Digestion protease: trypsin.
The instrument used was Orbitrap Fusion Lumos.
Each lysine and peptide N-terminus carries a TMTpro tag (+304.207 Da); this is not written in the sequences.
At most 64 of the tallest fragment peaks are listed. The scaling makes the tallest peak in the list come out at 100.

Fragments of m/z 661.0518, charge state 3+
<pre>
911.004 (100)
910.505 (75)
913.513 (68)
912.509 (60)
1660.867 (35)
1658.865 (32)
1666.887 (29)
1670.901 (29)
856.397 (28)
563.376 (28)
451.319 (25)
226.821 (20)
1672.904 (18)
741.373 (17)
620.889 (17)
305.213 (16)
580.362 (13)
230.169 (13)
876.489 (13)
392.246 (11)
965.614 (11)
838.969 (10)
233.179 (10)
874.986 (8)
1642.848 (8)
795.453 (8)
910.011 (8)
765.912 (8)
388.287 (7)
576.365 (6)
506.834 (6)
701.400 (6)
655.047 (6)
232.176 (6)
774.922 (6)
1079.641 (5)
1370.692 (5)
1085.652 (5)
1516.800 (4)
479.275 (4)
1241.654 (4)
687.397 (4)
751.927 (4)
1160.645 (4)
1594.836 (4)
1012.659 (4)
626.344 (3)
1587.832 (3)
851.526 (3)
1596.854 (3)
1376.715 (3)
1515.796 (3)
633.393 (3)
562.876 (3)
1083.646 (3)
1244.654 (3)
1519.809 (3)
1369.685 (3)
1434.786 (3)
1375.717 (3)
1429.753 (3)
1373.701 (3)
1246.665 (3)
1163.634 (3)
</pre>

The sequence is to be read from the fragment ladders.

The precursor, m/z 661.0518 with charge state 3+, has neutral mass 1980.134 Da.

The y series goes from the C-terminus, and its starting value is water plus a proton (19.018):
y1 451.319: +432.301 = K(+304.21)
y2 580.362: +129.043 = E
y3 1012.659: +432.297 = K(+304.21)
From the last y ion up to MH+: 968.48 = an open gap

b series (read from the N-terminus; start 1.007, a proton):
b1 392.246: +391.239 = S with the terminal +304.21
b2 479.275: +87.029 = S
b3 626.344: +147.069 = F
b4 741.373: +115.029 = D
b5 856.397: +115.024 = D

Given the precursor mass, the b ion at 856.397 and the y ion at 1012.659 break bonds that are 113.09 apart: L/I

The matched peptide reads SSFDDLKEK and has a calculated mass of 1980.135 Da. The steps do not tell L from I, so the letters chosen there are not shown by the ladders.

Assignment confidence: firm, 99%
Peak labels: 856.397 [b5] | 563.376 [y4(2+)] | 451.319 [y1] | 741.373 [b4] | 620.889 [y5(2+)] | 305.213 [cleaved tag] | 580.362 [y2] | 392.246 [b1] | 795.453 [y8(2+)] | 765.912 [b8(2+)] | 506.834 [y3(2+)] | 701.400 [b7(2+)] | 655.047 [precursor-H2O(3+)] | 479.275 [b2] | 751.927 [y7(2+)] | 1012.659 [y3] | 626.344 [b3]